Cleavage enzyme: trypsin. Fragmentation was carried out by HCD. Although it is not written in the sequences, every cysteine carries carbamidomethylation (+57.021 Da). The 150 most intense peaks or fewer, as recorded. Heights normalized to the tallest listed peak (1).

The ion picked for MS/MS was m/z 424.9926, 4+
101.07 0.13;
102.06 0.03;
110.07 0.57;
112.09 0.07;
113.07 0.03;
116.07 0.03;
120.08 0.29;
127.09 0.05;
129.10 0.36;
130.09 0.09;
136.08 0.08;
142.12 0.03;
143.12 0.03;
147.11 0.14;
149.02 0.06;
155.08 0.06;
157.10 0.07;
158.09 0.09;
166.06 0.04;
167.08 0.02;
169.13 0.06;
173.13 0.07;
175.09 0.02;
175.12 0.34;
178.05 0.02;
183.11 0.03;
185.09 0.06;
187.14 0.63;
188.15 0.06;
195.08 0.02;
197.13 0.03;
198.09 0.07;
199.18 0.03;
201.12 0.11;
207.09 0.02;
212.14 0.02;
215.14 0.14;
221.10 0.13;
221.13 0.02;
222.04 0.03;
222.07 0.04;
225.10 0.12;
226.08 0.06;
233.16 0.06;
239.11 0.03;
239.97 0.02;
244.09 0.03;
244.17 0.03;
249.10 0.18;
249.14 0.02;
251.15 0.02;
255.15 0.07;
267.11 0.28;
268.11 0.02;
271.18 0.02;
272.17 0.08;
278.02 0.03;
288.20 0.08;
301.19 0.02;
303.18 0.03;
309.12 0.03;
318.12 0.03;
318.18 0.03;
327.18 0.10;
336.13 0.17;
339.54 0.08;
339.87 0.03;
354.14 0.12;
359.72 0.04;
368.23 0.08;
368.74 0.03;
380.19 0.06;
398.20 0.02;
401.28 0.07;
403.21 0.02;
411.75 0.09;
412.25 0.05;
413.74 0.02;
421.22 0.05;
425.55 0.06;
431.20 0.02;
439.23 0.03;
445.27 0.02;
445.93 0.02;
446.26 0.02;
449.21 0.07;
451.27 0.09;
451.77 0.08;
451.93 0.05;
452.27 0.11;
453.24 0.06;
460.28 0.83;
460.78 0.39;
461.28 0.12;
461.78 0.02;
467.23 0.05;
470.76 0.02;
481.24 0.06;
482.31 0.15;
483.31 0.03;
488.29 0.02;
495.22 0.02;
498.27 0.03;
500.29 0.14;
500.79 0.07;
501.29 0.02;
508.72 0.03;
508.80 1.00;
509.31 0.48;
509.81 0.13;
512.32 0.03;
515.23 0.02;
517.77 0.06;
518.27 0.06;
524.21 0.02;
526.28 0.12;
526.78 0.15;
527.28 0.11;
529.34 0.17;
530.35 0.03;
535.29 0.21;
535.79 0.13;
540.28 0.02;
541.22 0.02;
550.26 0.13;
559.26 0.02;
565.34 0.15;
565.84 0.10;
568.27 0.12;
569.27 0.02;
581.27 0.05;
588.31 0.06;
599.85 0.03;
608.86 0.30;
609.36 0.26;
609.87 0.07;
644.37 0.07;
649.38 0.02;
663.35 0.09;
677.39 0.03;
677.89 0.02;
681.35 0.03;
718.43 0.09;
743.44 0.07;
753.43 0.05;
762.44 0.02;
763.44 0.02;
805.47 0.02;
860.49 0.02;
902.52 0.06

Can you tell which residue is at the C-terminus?
Arginine (R).

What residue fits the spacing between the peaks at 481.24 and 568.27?
With a residue mass of 87.03, serine (S) matches the gap of 87.03.

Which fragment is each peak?
y9(2+) 508.80
y8(2+) 460.28
a2 187.14
immonium H 110.07
y9(2+) 13C 509.31
y8(2+) 13C 460.78
y1 175.12
y11(2+) 608.86
internal EH 267.11
y11(2+) 13C 609.36
internal EH-H2O 249.10
internal EHS-H2O 336.13
y10(2+) 565.34
y4 482.31
y9-NH3(2+) 500.29
b2 215.14
y9(2+) 13C2 509.81
b5-H2O 550.26
internal HS 225.10
y8(2+) 13C2 461.28
b5 568.27
internal EHS 354.14
internal SL 201.12
y10(2+) 13C 565.84
y7(2+) 411.75
y8-H2O(2+) 451.27
y6-NH3 718.43
y1-NH3 158.09
b6-H2O 663.35
y8-NH3(2+) 451.77
y6(2+) 368.23
y2 272.17
y9(3+) 339.54
y2-NH3 255.15
internal SL-CO 173.13
y11(2+) 13C2 609.87
immonium R-NH3 112.09
internal PS-CO 157.10
a2 13C 188.15
a4 453.24
y8-NH3 902.52
internal LEH 380.19
internal PS 185.09
b4 481.24
y12(3+) 451.93
y7(2+) 13C 412.25
y6-NH3(2+) 359.72
y11-H2O(2+) 599.85
y6(2+) 13C 368.74
internal EH-CO 239.11
b6 681.35
immonium E 102.06
b2-H2O 197.13
y4 13C 483.31
y12(2+) 677.39
internal SL-H2O 183.11
y9(3+) 13C 339.87
internal HS-H2O 207.09
b5 13C 569.27
internal PS-H2O 167.08
internal EH 13C 268.11
y7-NH3 805.47
y8(2+) 13C3 461.78
y12(2+) 13C 677.89

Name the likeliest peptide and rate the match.
1. TLEHSLPPSPRPLPR [firm]

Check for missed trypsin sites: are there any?
None.